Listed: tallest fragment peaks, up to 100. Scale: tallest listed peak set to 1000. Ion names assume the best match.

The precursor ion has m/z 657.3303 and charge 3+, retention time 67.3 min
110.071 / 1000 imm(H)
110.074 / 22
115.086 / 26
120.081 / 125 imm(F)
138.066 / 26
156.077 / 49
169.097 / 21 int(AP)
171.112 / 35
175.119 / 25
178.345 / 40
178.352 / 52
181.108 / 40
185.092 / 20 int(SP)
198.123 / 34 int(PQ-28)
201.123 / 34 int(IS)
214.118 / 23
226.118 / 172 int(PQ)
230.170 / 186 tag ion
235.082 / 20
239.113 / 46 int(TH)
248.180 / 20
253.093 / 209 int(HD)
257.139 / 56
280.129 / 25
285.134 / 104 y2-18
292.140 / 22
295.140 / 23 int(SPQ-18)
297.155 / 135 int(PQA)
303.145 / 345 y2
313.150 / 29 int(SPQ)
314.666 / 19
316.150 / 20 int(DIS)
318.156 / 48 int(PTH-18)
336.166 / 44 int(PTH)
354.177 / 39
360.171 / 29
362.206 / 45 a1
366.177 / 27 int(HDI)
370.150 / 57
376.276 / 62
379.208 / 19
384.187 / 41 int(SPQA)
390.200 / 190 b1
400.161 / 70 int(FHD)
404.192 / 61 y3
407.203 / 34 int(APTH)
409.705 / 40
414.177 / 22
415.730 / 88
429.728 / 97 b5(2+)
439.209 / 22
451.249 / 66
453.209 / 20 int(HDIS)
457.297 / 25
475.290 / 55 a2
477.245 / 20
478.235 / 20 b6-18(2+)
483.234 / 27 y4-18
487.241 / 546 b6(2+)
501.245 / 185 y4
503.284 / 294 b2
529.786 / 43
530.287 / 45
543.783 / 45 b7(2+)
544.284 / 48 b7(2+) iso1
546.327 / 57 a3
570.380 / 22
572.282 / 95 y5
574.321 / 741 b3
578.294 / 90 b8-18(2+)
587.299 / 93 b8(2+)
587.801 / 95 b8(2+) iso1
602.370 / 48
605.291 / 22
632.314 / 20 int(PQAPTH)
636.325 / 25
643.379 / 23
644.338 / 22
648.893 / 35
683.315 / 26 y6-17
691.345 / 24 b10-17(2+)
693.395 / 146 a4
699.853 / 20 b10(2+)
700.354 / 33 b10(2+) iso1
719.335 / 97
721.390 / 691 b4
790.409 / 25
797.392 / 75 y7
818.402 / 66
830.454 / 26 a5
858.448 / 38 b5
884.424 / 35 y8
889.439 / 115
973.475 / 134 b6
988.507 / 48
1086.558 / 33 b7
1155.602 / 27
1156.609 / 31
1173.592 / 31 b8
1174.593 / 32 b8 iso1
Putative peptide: (tmt)-C(cam)LAFHDISPQAPTHF, probability 99%
Formula: C87[13C]4H133N22[15N]O24S
Explained intensity: 80%
Backbone bonds with an ion: 12 of 14
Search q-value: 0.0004
Order taken from the database: P9-Q10, H14-F15

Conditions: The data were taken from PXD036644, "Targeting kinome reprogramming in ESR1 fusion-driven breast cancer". Species listed for the study: Homo sapiens and Mus musculus. Recorded for this sample: material: patient-derived xenograft tumor; clinical group: ER-positive breast cancer; fraction: 05. Digestion: trypsin. Peptides were fragmented with HCD and the spectra were recorded on LTQ Orbitrap.